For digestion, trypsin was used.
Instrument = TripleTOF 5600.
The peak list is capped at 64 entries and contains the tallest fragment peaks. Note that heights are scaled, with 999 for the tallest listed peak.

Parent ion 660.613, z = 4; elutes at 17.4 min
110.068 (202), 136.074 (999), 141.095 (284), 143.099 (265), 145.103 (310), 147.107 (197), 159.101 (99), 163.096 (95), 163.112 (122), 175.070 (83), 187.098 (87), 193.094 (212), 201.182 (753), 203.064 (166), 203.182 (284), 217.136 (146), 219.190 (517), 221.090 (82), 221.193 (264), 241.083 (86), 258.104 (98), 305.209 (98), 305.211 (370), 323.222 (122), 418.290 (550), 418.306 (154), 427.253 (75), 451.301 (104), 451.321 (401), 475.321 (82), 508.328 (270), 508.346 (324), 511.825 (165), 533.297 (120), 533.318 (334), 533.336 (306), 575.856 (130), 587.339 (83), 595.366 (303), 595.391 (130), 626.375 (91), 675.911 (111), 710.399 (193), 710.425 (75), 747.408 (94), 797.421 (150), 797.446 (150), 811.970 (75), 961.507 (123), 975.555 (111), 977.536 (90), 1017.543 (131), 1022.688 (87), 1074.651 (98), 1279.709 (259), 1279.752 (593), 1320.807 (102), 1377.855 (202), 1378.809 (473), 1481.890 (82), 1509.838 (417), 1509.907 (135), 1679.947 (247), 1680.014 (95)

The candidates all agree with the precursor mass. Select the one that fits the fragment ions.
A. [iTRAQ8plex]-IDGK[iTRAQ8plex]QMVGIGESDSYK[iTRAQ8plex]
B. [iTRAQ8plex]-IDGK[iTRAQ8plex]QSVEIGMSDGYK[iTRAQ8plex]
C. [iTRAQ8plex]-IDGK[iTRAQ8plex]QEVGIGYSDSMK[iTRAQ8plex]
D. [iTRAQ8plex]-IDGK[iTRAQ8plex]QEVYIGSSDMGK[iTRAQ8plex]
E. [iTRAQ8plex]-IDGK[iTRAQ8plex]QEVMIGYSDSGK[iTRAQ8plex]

[iTRAQ8plex]-IDGK[iTRAQ8plex]QEVMIGYSDSGK[iTRAQ8plex] (E).

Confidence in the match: 99%
Fragment annotation: 136.074: Y immonium; 305.211: whole tag; 418.290: b1; 451.321: y1; 508.346: y2; 511.825: b4²⁺; 533.318: b2; 575.856: b5²⁺; 595.366: y3; 710.399: y4; 797.421: y5; 811.970: b9²⁺; 1279.752: b6; 1378.809: b7; 1509.838: b8; 1679.947: b10